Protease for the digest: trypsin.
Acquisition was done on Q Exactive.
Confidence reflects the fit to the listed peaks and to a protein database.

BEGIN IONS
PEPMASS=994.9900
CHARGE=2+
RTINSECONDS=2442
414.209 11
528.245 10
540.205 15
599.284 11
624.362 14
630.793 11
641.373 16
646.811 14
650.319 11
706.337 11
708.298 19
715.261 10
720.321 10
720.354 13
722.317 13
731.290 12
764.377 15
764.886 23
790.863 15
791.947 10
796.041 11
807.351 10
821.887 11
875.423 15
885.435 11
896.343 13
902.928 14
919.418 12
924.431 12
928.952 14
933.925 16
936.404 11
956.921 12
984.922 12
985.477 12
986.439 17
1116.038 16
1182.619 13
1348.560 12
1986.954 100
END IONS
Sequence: VQWKVDNALQSGNSQESV - fairly high, 90%
Monoisotopic mass: 1987.9599 Da
Matched intensity: 12%
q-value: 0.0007
Specificity: one end was not made by the enzyme
Ions assigned:
* 720.321 = y7+
* 807.351 = y8+
* 414.209 = b3+
* 641.373 = b5+
* 1182.619 = b10+
* 764.377 = b14++